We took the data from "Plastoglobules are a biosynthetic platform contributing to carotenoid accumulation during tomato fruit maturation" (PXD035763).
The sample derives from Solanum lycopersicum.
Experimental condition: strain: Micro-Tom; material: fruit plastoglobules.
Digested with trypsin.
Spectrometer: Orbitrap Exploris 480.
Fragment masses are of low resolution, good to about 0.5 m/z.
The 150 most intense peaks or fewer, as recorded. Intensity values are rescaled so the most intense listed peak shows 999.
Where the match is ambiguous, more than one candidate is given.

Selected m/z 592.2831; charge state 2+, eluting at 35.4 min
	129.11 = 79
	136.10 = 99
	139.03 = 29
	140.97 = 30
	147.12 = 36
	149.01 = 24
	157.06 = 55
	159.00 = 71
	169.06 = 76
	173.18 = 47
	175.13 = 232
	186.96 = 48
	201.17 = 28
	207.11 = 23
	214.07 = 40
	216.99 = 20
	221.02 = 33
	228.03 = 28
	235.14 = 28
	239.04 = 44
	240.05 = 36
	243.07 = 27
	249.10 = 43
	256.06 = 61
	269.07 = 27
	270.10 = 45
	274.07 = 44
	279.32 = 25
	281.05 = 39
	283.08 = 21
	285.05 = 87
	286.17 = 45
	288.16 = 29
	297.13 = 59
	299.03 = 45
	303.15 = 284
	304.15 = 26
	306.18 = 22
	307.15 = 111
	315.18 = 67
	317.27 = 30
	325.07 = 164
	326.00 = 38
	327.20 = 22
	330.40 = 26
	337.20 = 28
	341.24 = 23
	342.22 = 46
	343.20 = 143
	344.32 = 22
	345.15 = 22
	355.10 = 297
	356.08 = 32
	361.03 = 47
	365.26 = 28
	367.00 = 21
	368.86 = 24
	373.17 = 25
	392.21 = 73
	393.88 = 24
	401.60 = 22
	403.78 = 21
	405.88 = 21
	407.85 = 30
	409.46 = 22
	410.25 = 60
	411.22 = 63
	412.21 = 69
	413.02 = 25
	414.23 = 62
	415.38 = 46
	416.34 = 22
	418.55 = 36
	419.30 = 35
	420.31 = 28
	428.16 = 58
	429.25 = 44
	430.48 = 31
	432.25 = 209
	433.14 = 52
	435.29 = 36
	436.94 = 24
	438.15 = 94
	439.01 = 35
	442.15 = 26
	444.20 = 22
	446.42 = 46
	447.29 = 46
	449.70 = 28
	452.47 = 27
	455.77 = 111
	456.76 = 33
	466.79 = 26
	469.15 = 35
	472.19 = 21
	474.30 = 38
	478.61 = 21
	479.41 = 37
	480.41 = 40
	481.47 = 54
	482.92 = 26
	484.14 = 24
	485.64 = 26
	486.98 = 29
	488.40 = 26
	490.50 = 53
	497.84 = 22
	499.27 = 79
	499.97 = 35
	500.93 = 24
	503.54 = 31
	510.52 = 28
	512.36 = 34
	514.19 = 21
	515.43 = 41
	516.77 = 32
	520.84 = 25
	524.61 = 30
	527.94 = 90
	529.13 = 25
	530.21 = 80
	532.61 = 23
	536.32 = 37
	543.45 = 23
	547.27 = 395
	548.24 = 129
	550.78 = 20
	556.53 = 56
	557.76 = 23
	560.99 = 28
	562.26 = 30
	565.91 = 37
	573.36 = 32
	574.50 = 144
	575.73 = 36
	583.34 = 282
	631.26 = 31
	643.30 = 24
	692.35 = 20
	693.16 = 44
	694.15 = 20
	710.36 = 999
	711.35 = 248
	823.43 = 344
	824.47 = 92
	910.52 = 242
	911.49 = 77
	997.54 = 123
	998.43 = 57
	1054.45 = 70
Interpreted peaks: 175.13 = y1, 303.15 = y2, 432.25 = y3, 547.27 = y4, 710.36 = y5, 823.43 = y6, 910.52 = y7, 455.77 = y7^2+, 997.54 = y8, 527.94 = y9^2+, 274.07 = b3, 474.30 = b5, 530.21 = y4-NH3, 692.35 = y5-H2O, 169.06 = b2-H2O, 256.06 = b3-H2O, 343.20 = b4-H2O, 583.34 = precursor-H2O^2+, 136.10 = Y immonium, 433.14 = y3 M+1, 548.24 = y4 M+1, 711.35 = y5 M+1, 824.47 = y6 M+1, 911.49 = y7 M+1, 998.43 = y8 M+1
Proposed sequence: EGSSLYDEKR [very high]
Formula: C49H78N14O20
Matched intensity: 47%
Cleavages seen: 9 of 9
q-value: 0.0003
Measured neutral mass: 1182.552 Da
Residues the ladder does not order: none